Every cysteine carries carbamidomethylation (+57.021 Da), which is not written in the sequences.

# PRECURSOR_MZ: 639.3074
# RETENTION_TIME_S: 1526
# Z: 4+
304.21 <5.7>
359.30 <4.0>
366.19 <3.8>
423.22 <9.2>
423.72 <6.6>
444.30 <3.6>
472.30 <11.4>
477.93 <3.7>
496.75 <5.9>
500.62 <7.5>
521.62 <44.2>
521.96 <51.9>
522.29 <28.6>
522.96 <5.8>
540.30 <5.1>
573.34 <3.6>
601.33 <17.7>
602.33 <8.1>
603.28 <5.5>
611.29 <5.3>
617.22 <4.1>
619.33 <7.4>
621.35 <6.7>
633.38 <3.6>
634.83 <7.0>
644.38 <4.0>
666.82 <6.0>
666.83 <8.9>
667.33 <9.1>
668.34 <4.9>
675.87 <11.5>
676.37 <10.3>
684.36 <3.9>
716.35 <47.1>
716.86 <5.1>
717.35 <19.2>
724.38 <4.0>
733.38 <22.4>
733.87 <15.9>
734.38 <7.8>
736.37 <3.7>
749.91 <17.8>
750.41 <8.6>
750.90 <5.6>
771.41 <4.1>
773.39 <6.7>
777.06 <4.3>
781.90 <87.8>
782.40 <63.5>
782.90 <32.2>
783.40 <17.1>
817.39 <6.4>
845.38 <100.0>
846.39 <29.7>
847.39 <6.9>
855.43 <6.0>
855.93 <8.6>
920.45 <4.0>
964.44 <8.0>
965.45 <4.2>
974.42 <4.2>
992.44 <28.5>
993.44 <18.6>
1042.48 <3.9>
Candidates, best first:
* RFPAEDEFPDLSAHNNHM[Oxidation]AKVL - 98%
Mods: oxidation on M18 | Error: -2.6 ppm | Bonds covered: 11 of 21 | Organism: Homo sapiens
Peak assignments:
ion	m/z
y3	359.30
y9^2	540.30
y11^2	619.33
y12^2	675.87
y13^2	733.38
y14^2	781.90
y14^3	521.96
b2	304.21
b4	472.30
b5	601.33
b6	716.35
b7	845.38
b7^2	423.22
b8	992.44
b8^2	496.75
y12-H2O^2	666.83
b8-H2O	974.42
a5	573.34
b5 isotope	602.33
b7 isotope	846.39
b8 isotope	993.44

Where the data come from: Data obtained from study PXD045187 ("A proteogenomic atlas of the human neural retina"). organism=Homo sapiens. Proteogenomic atlas of the healthy human neural retina, combining long-read RNA sequencing, whole-genome sequencing and shotgun proteomics to find novel transcript and protein isoforms. Neural retina from three donors without visual impairment was digested with several proteases to maximise coverage and searched against a custom database of predicted novel open reading frames. Recorded for this sample: material: neural retina; clinical group: healthy (no visual impairment). Proteolysis was carried out with chymotrypsin. Recorded on timsTOF Pro 2. Fragment m/z values are accurate only to about 0.5.